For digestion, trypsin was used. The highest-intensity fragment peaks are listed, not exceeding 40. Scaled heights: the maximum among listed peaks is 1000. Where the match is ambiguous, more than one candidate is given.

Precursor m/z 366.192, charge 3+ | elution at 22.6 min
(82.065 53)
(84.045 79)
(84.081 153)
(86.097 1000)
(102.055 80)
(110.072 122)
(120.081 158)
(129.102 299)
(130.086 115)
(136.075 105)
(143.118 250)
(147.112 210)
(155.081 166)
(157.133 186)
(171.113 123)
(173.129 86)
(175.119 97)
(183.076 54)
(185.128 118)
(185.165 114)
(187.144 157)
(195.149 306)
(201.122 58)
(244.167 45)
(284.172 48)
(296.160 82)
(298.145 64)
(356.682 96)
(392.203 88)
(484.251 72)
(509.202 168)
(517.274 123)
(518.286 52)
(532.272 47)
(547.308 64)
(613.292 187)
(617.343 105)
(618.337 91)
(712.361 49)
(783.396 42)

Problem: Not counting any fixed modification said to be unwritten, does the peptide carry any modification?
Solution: Nope.

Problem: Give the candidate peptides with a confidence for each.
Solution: {"EALAVEEAHK": "99%"}

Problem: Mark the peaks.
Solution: 84.05 (E-H2O immonium), 84.08 (K-NH3 immonium), 86.10 (L/I immonium), 102.06 (a1), 110.07 (H immonium), 129.10 (y1-H2O), 130.09 (y1-NH3), 143.12 (int AV-CO), 147.11 (y1), 157.13 (int AL-CO), 171.11 (int AV), 183.08 (b2-H2O), 185.13 (int AL), 284.17 (y2), 296.16 (b3-H2O), 298.15 (y5-H2O(2+)), 356.68 (y6(2+)), 392.20 (y7(2+)), 484.25 (y4), 613.29 (y5), 712.36 (y6), 783.40 (y7)